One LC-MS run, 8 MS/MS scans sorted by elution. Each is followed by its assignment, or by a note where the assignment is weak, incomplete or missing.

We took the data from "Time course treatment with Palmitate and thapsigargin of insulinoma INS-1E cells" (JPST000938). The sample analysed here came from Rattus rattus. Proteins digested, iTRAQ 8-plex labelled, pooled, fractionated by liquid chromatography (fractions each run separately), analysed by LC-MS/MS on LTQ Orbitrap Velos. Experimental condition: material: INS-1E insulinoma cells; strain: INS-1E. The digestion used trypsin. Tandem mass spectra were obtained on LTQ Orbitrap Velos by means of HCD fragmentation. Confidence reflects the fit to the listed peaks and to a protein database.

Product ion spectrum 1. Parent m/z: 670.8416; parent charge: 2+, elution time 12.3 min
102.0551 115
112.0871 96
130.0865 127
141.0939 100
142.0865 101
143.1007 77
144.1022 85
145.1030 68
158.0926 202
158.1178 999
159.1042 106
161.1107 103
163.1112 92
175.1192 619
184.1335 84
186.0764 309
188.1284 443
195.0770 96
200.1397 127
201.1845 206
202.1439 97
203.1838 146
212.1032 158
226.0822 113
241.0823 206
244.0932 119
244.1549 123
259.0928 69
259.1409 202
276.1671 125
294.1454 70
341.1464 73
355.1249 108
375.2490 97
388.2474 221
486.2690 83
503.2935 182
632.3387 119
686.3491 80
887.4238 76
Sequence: unknown
Observed mass: 1339.669 Da

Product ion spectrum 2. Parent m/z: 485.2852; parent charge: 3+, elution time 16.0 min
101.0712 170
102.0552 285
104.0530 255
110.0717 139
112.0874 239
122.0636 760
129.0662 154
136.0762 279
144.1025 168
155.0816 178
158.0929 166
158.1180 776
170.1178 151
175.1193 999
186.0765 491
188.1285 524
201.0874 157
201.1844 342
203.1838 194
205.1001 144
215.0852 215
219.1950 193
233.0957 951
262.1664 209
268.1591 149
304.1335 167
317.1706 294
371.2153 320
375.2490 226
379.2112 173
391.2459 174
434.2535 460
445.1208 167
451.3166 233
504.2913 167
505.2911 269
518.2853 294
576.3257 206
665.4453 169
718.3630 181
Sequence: [+304.2054]-EAAQEAVK[+304.2054]
Chance of being right: 75%
Observed mass: 1452.834 Da
Fragment ions: 101.07: imm. Q, 102.06: imm. E, 434.25: b1, 451.32: y1, 505.29: b2, 576.33: b3

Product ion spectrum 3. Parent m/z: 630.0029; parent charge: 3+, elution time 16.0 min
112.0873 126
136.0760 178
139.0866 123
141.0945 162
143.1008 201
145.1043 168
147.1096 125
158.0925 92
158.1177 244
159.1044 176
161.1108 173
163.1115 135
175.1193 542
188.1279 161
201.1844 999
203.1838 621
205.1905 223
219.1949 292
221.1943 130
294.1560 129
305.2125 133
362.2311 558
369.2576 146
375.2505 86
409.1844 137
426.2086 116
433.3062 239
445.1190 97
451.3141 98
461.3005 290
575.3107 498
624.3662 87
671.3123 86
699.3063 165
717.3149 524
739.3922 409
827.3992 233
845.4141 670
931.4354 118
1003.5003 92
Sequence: unknown
Observed mass: 1886.987 Da

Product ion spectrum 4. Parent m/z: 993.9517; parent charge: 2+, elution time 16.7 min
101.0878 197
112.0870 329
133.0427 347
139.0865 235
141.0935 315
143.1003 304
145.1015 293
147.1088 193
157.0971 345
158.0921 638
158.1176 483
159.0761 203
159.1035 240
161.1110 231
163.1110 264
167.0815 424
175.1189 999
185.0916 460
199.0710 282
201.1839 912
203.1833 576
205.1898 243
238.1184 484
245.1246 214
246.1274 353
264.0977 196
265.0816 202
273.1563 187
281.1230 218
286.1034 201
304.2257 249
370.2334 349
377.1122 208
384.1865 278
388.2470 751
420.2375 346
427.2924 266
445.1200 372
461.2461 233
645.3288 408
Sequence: no peptide assigned
Observed mass: 1985.889 Da

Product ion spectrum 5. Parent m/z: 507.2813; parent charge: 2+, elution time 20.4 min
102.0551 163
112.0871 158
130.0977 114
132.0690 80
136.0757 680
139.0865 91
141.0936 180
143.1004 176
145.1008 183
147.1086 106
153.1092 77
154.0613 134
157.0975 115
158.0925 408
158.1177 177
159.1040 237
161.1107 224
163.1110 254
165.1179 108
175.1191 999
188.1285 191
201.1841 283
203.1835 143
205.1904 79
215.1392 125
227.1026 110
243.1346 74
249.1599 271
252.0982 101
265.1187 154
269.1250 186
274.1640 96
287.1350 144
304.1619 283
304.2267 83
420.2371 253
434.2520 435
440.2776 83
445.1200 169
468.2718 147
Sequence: no reliable match
Observed mass: 1012.548 Da

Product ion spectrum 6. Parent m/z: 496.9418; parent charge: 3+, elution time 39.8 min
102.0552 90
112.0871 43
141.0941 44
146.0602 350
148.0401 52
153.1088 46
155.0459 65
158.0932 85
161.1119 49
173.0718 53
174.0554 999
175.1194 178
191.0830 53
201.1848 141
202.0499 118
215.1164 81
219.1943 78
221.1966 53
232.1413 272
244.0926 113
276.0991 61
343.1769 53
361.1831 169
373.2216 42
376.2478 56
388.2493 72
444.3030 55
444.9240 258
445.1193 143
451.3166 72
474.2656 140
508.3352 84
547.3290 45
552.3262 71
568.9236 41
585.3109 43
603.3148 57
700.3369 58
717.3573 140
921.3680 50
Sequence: no confident match
Observed mass: 1487.804 Da

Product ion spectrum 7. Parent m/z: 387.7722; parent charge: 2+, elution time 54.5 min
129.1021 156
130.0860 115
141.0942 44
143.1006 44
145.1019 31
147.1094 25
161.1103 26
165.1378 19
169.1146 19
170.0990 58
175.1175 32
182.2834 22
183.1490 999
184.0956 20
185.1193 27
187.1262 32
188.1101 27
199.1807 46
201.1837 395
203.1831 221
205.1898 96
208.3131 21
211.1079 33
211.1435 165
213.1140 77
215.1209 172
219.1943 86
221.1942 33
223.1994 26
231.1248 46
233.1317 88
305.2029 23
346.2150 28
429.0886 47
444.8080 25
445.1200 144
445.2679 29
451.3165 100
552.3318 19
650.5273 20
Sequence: no confident match
Observed mass: 773.530 Da

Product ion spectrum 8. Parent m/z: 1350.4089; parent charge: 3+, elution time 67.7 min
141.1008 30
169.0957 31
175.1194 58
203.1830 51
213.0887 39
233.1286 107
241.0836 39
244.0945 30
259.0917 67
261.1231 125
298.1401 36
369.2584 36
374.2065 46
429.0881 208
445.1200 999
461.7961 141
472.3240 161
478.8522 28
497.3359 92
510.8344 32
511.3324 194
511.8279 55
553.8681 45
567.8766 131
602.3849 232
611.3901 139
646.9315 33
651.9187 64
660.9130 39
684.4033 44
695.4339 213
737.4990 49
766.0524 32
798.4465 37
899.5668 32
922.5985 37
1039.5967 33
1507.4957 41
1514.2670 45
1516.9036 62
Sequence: unassigned
Observed mass: 4048.205 Da